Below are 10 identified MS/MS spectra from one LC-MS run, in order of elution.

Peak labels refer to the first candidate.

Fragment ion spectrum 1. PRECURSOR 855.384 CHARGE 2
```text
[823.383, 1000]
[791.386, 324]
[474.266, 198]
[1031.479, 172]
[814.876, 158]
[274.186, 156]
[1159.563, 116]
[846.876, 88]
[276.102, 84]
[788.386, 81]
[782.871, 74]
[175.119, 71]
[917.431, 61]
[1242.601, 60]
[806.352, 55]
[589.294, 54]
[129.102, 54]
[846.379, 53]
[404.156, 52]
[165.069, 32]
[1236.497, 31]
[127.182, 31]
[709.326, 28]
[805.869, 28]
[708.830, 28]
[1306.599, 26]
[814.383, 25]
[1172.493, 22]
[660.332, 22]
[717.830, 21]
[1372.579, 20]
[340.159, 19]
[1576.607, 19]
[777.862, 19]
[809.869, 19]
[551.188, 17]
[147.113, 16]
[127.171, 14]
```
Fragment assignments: 175.12 y1 +R; 274.19 y2 +V; 474.27 y4 +AE; 589.29 y5 +D; 660.33 y6 +A; 788.39 y7 +Q; 917.43 y8 +E; 1031.48 y9 +N; 1159.56 y10 +K; 1306.60 y11 +M(ox); 717.83 y12 2+ +Q; 276.10 b2 +M(ox)Q; 404.16 b3 +Q; 551.19 b4 +M(ox); 1236.50 b10; 1242.60 y11-CH4SO; 708.83 y12-H2O 2+; 709.33 y12-NH3 2+; 340.16 b3-CH4SO; 1172.49 b10-CH4SO; 1372.58 b12-CH4SO; 823.38 prec-CH4SO 2+; 846.38 prec-H2O 2+; 846.88 prec-NH3 2+
Possible peptides:
#1 M(ox)QQM(ox)KNEQADAEVR (0.99)
Precursor neutral mass: 1708.753 Da

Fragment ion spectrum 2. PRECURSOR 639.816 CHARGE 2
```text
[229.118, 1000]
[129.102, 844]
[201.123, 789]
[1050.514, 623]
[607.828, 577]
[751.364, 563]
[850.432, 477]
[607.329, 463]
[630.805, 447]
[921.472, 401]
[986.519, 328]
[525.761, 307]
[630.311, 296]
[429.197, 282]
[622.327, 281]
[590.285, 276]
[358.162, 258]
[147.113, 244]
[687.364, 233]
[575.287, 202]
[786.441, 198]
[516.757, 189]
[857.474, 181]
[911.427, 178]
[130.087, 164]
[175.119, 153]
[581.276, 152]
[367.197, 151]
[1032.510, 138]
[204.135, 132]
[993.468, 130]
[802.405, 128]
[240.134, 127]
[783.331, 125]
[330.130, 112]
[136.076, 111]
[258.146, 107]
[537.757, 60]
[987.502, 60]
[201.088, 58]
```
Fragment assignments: 147.11 y1 +K; 622.33 y5; 751.36 y6 +E; 850.43 y7 +V; 921.47 y8 +A; 1050.51 y9 +E; 525.76 y9 2+; 590.29 y10 2+ +E; 229.12 b2 +VE; 358.16 b3 +E; 429.20 b4 +A; 129.10 y1-H2O; 130.09 y1-NH3; 258.15 y2-H2O; 687.36 y6-CH4SO; 786.44 y7-CH4SO; 857.47 y8-CH4SO; 986.52 y9-CH4SO; 1032.51 y9-H2O; 516.76 y9-H2O 2+; 581.28 y10-H2O 2+; 201.12 a2; 630.81 prec-H2O 2+; 201.09 int EA; 330.13 int EEA
Possible peptides:
#1 VEEAVEAM(ox)KEK (0.99)
Precursor neutral mass: 1277.617 Da

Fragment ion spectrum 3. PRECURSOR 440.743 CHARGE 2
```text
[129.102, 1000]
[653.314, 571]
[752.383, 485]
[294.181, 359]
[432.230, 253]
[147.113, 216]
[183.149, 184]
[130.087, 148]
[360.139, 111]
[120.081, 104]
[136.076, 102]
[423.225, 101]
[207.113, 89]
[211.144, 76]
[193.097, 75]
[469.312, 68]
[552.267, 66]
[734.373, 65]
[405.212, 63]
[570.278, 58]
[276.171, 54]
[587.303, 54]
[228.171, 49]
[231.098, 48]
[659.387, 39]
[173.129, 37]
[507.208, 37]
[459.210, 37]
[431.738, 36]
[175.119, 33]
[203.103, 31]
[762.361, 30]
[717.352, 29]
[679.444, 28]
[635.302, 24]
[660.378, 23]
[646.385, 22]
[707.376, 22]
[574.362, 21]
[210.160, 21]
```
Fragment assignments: 147.11 y1 +K; 294.18 y2 +F; 423.23 y3 +E; 552.27 y4 +E; 752.38 y6 +SL; 587.30 b5; 734.37 b6 +F; 129.10 y1-H2O; 130.09 y1-NH3; 276.17 y2-H2O; 405.21 y3-H2O; 570.28 b5-NH3; 717.35 b6-NH3; 431.74 prec-H2O 2+; 432.23 prec-NH3 2+; 459.21 int SLEE; 120.08 Imm-F
Possible peptides:
#1 KSLEEFK (0.99)
Precursor neutral mass: 879.471 Da

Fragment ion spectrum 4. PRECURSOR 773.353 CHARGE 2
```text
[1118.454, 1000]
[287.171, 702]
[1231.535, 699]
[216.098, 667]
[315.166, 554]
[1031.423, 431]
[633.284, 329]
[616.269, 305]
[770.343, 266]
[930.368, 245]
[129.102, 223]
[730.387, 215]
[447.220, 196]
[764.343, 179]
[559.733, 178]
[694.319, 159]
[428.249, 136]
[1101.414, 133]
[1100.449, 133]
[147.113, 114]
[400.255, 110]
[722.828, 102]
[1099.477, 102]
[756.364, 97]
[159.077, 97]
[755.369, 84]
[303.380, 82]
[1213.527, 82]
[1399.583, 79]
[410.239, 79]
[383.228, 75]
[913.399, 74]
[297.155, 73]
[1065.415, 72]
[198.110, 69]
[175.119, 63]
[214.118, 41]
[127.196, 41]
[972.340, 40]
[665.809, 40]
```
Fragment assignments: 147.11 y1 +K; 447.22 y4 +GNE; 633.28 y6 +GE; 770.34 y7 +H; 930.37 y8 +C(cam); 1031.42 y9 +T; 1118.45 y10 +S; 559.73 y10 2+; 1231.54 y11 +L; 616.27 y11 2+; 665.81 y12 2+ +V; 694.32 y13 2+ +G; 722.83 y14 2+ +G; 159.08 b2 +TG; 216.10 b3 +G; 315.17 b4 +V; 428.25 b5 +L; 1099.48 b11; 1399.58 b14 +GNE; 129.10 y1-H2O; 1100.45 y10-H2O; 1101.41 y10-NH3; 1213.53 y11-H2O; 297.16 b4-H2O; 410.24 b5-H2O; 287.17 a4; 400.26 a5; 764.34 prec-H2O 2+; 214.12 int GGV
Possible peptides:
#1 TGGVLSTC(cam)HGEGNEK (0.99)
Precursor neutral mass: 1544.691 Da

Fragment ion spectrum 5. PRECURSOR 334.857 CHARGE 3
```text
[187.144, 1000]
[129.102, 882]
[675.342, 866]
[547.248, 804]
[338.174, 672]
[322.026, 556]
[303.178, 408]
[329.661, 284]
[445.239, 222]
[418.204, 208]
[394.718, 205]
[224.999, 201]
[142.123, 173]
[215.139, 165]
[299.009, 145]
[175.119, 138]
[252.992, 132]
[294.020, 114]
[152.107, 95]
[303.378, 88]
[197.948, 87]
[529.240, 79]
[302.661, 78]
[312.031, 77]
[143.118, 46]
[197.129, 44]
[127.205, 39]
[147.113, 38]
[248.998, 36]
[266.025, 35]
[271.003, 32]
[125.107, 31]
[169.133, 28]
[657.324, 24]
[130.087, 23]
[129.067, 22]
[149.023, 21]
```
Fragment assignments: 175.12 y1 +R; 303.18 y3 +GA; 418.20 y4 +D; 547.25 y5 +E; 675.34 y6 +K; 338.17 y6 2+; 394.72 y7 2+ +I; 445.24 y8 2+ +T; 215.14 b2 +LT; 529.24 y5-H2O; 329.66 y6-NH3 2+; 197.13 b2-H2O; 187.14 a2; 129.07 int GA
Possible peptides:
#1 LTIKEDGAR (0.99)
Precursor neutral mass: 1001.549 Da

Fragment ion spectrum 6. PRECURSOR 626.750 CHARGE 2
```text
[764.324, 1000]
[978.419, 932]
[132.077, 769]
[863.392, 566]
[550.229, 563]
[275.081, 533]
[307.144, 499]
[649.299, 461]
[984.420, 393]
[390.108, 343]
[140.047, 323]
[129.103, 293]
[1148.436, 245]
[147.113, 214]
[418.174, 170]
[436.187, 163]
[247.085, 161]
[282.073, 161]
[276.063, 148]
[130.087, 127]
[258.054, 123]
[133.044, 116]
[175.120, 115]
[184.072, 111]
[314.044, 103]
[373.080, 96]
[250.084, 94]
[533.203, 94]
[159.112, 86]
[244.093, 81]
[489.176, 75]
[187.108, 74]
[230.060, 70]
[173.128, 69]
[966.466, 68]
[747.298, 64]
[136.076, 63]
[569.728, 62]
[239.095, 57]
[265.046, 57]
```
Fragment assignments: 147.11 y1 +K; 307.14 y2 +C(cam); 436.19 y3 +E; 550.23 y4 +N; 649.30 y5 +V; 764.32 y6 +D; 863.39 y7 +V; 978.42 y8 +D; 569.73 y9 2+ +C(cam); 275.08 b2 +NC(cam); 390.11 b3 +D; 489.18 b4 +V; 129.10 y1-H2O; 130.09 y1-NH3; 418.17 y3-H2O; 533.20 y4-NH3; 747.30 y6-NH3; 258.05 b2-NH3; 373.08 b3-NH3; 247.09 a2; 244.09 int NE; 276.06 int C(cam)D; 133.04 Imm-C(cam)
Possible peptides:
#1 NC(cam)DVDVNEC(cam)K (0.99)
Precursor neutral mass: 1251.485 Da

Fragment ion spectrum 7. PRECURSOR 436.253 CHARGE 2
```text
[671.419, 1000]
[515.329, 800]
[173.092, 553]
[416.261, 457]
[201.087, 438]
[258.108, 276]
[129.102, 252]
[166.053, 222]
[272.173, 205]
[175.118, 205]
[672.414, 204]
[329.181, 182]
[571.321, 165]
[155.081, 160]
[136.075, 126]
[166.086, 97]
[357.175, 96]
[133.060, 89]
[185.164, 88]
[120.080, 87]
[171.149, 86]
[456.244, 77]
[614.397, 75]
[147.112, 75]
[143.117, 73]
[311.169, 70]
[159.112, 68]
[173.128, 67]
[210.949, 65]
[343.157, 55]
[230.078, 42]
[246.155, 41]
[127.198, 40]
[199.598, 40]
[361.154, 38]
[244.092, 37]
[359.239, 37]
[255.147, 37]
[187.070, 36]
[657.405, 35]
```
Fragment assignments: 175.12 y1 +R; 246.16 y2 +A; 359.24 y3 +I; 416.26 y4 +G; 515.33 y5 +V; 614.40 y6 +V; 671.42 y7 +G; 201.09 b2 +AE; 258.11 b3 +G; 357.18 b4 +V; 456.24 b5 +V; 173.09 a2; 329.18 a4; 187.07 int EG
Possible peptides:
#1 AEGVVGIAR (0.95)
Precursor neutral mass: 870.491 Da

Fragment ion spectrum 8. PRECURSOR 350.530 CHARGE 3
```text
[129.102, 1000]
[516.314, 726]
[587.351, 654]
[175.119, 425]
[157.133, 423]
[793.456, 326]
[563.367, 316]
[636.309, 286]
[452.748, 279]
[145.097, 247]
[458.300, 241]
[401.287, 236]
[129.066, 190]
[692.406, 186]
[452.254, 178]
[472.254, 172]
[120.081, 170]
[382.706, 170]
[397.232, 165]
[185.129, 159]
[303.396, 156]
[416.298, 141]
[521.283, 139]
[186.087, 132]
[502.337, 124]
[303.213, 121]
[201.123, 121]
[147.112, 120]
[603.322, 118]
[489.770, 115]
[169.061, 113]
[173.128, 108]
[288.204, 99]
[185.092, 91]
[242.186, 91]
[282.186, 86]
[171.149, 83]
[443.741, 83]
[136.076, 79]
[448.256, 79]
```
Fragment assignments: 175.12 y1 +R; 303.21 y2 +K; 416.30 y3 +L; 563.37 y4 +F; 282.19 y4 2+; 692.41 y5 +E; 793.46 y6 +T; 397.23 y6 2+; 489.77 y8 2+ +GQ; 129.07 b2 +AG; 452.25 y7-H2O 2+; 452.75 y7-NH3 2+; 120.08 Imm-F
Possible peptides:
#1 AGQTEFLKR (0.99)
Precursor neutral mass: 1048.568 Da

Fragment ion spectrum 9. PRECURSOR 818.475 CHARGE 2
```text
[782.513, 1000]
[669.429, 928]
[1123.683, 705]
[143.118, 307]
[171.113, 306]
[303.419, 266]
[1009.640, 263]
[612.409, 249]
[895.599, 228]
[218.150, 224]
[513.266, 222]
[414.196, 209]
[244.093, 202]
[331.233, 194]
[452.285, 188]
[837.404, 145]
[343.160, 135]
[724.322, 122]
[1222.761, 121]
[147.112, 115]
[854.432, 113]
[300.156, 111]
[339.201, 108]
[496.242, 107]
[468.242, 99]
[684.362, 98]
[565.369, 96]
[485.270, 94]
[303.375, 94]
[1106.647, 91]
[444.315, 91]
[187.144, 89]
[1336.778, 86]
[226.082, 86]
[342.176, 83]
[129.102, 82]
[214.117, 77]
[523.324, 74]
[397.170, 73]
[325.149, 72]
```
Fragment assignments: 147.11 y1 +K; 218.15 y2 +A; 331.23 y3 +I; 444.32 y4 +L; 612.41 y6 +PA; 669.43 y7 +G; 782.51 y8 +I; 895.60 y9 +I; 1009.64 y10 +N; 1123.68 y11 +N; 1222.76 y12 +V; 171.11 b2 +AV; 300.16 b3 +E; 414.20 b4 +N; 513.27 b5 +V; 854.43 b8 +NNI; 129.10 y1-H2O; 1106.65 y11-NH3; 397.17 b4-NH3; 496.24 b5-NH3; 724.32 b7-NH3; 837.40 b8-NH3; 143.12 a2; 485.27 a5; 214.12 int NV; 226.08 int EN-H2O; 244.09 int EN; 325.15 int VEN-H2O; 339.20 int IGPA; 342.18 int NNI; 343.16 int VEN
Possible peptides:
#1 AVENVNNIIGPALIAK (0.99)
Precursor neutral mass: 1634.935 Da

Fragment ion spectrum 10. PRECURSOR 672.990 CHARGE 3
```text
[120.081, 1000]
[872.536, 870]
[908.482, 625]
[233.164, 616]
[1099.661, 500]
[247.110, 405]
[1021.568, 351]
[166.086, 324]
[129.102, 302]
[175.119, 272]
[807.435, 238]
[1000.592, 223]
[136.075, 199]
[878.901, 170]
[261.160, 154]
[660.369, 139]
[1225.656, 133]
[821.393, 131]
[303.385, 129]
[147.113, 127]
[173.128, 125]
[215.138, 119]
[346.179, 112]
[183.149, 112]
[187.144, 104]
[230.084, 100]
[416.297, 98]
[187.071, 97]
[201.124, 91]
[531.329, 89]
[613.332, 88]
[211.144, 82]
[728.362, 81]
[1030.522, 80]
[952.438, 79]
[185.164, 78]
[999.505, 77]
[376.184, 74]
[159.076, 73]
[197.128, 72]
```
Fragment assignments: 175.12 y1 +R; 416.30 y3 +LK; 531.33 y4 +D; 660.37 y5 +E; 807.44 y6 +F; 908.48 y7 +T; 1021.57 y8 +I; 1225.66 y10 +GF; 613.33 y10 2+; 728.36 y12 2+ +DD; 821.39 y14 2+ +AD; 878.90 y15 2+ +D; 952.44 y16 2+ +F; 261.16 b2 +LF; 376.18 b3 +D; 233.16 a2; 159.08 int DA-CO; 187.07 int DA; 187.14 int IT-CO; 197.13 int IT-H2O; 215.14 int IT; 120.08 Imm-F
Possible peptides:
#1 LFDADDDGFITFEDLKR (0.99)
Precursor neutral mass: 2015.948 Da

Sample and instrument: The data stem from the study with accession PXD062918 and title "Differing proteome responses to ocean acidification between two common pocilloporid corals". The analysed material came from Stylophora pistillata. The study asks how two pocilloporid corals, Stylophora pistillata and Pocillopora damicornis, adjust their proteomes to ocean acidification. Colonies were kept for about two months in seawater at control (~480 ppm), moderate (~940 ppm) or high (~2800 ppm) pCO2, and whole-body tissue was analysed by label-free quantitative proteomics with three or more replicates per species and treatment. The protein sample was treated with trypsin for digestion. The fragments were produced by HCD.